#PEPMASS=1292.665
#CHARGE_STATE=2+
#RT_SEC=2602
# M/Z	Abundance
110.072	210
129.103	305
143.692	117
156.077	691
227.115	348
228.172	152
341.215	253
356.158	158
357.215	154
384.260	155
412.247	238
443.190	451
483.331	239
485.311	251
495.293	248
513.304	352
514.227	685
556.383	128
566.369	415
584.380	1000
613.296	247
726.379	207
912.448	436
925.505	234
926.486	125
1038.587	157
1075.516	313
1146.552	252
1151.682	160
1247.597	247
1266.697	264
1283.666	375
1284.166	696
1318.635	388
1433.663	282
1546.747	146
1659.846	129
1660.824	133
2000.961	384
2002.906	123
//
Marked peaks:
584.38  b6
1284.17  parent-NH3^2
156.08  y1
514.23  y5
443.19  y4
912.45  y9
566.37  b6-H2O
1318.64  y13
2000.96  y19
1283.67  parent-H2O^2
227.12  y2
1075.52  y10
1433.66  y14
1266.70  b12
1146.55  y11
613.30  y6
1247.60  y12
483.33  b5
925.51  b9
110.07  immonium H
726.38  y7
1151.68  b11
356.16  y3
1038.59  b10
384.26  int KLAA
357.22  int LAAT
228.17  b2
1546.75  y15
1659.85  y16
556.38  a6
Peptide call: VKLAATPEDLLDATAYGELVASEAH, probability 99%
Modified residues: none; Chemical formula: C114H182N28O40; Calculated monoisotopic mass: 2583.3068 Da; Share of listed intensity explained: 82%; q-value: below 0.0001; Taxon: Nitratidesulfovibrio vulgaris

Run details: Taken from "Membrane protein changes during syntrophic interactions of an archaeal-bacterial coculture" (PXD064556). The study's record names Nitratidesulfovibrio vulgaris str. Hildenborough and Methanococcus maripaludis S2. Conditions of this sample: material: whole cells; medium: CCMA medium, anaerobic, 37 °C; time: stationary phase. Digestion of the proteins employed trypsin. For these measurements the instrument was Orbitrap Exploris 480 and fragmentation was done by HCD.